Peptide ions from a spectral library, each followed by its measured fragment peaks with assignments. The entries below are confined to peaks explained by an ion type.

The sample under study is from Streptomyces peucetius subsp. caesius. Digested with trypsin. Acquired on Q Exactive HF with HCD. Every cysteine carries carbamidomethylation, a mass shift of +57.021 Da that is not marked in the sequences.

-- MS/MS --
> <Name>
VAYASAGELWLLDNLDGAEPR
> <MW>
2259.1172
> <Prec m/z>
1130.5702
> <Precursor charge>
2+
|MZ|Relative intensity|Annotation|
|-----|-----|-----|
|158.092|3|y1-NH3|
|171.113|11|b2|
|175.119|18|y1|
|187.071|5|internal GE|
|207.113|7|internal AY-CO|
|235.107|13|internal AY|
|243.134|5|internal EL|
|255.146|10|y2-NH3|
|258.109|5|internal AGE|
|272.172|98|y2|
|286.139|5|internal LDG|
|304.127|6|internal YAS-H2O|
|306.146|6|internal AYA|
|322.139|3|internal YAS|
|334.177|23|b3|
|345.142|5|internal SAGE|
|371.193|3|internal AGEL|
|377.219|4|a4|
|401.219|10|y3|
|405.215|6|b4|
|429.211|4|internal ELW|
|472.252|4|y4|
|474.236|12|b5-H2O|
|486.235|4|internal GELW|
|492.241|4|b5|
|511.258|5|y5-H2O|
|529.273|100|y5|
|545.276|5|b6-H2O|
|563.277|3|b6|
|626.290|5|y6-H2O|
|644.300|15|y6|
|731.338|6|b8-H2O|
|739.370|4|y7-H2O|
|749.343|9|b8|
|757.382|7|y7|
|844.420|4|b9-H2O|
|854.400|3|y8-NH3|
|862.433|7|b9|
|871.427|41|y8|
|986.454|45|y9|
|1048.510|4|b10|
|1099.539|54|y10|
|1161.584|4|b11|
|1212.623|53|y11|
|1398.704|68|y12|
|1511.792|31|y13|
|1697.854|28|y15|
Estimated probability: 0.99